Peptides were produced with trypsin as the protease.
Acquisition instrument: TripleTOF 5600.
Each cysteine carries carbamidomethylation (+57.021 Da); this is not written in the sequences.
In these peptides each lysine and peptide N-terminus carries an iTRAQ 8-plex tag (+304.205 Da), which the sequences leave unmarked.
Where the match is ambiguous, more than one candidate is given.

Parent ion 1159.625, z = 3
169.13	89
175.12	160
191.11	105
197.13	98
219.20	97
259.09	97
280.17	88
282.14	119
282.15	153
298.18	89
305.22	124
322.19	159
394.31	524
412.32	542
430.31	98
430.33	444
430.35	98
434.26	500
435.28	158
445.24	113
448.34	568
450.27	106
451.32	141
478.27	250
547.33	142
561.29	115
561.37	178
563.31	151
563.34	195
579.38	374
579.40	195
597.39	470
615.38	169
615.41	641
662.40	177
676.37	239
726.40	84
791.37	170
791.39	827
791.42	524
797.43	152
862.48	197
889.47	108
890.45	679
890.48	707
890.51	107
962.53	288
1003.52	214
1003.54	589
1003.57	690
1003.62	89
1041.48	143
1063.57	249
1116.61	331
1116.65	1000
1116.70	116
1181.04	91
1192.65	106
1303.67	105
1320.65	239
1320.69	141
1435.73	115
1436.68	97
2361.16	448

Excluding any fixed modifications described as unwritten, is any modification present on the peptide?
None to report.

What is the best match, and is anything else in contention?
{"ELEDVIIPPSPVTFAEDQETWNVQLFR": "very strong"}

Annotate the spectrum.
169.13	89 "?"
175.12	160 "y1"
191.11	105 "?"
197.13	98 "?"
219.20	97 "?"
259.09	97 "?"
280.17	88 "int PVT-H2O"
282.14	119 "?"
282.15	153 "?"
298.18	89 "int PVT"
305.22	124 "?"
322.19	159 "y2"
394.31	524 "?"
412.32	542 "?"
430.31	98 "?"
430.33	444 "?"
430.35	98 "?"
434.26	500 "b1"
435.28	158 "y3"
445.24	113 "?"
448.34	568 "?"
450.27	106 "?"
451.32	141 "?"
478.27	250 "int PPSPV"
547.33	142 "b2"
561.29	115 "?"
561.37	178 "?"
563.31	151 "?"
563.34	195 "y4"
579.38	374 "?"
579.40	195 "?"
597.39	470 "?"
615.38	169 "?"
615.41	641 "?"
662.40	177 "y5"
676.37	239 "b3"
726.40	84 "?"
791.37	170 "?"
791.39	827 "?"
791.42	524 "b4"
797.43	152 "?"
862.48	197 "a5"
889.47	108 "?"
890.45	679 "?"
890.48	707 "b5"
890.51	107 "?"
962.53	288 "y7"
1003.52	214 "?"
1003.54	589 "?"
1003.57	690 "b6"
1003.62	89 "?"
1041.48	143 "?"
1063.57	249 "y8"
1116.61	331 "?"
1116.65	1000 "b7"
1116.70	116 "?"
1181.04	91 "?"
1192.65	106 "?"
1303.67	105 "y10-NH3"
1320.65	239 "y10"
1320.69	141 "?"
1435.73	115 "?"
1436.68	97 "?"
2361.16	448 "y20"

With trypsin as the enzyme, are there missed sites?
No, none.

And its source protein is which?
Phospholipase D (plda2, Q2HWT8), residues 439 to 465; it is shared, with other genes numbering 2.